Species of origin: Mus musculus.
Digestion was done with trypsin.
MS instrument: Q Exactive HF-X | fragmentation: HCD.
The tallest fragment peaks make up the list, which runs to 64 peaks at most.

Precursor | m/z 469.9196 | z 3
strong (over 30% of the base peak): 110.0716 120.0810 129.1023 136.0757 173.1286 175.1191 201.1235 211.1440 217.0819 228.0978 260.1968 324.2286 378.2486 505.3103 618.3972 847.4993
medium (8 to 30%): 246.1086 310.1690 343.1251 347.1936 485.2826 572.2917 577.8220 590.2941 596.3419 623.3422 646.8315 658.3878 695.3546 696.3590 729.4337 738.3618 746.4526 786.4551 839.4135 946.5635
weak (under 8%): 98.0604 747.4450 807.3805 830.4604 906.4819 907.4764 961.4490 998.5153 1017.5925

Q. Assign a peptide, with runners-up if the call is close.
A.
1. TDSSAVTQLTTRK, probability 99%

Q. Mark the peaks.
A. 129.1023 = y1-H2O | 847.4993 = y7 | 217.0819 = b2 | 505.3103 = y4 | 618.3972 = y5 | 596.3419 = y11 2+ | 746.4526 = y6 | 946.5635 = y8 | 729.4337 = y6-NH3 | 830.4604 = y7-NH3 | 1017.5925 = y9

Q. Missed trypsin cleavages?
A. 1: after R12.

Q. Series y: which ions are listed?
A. y4, y5, y6, y7, y8, y9 and y11.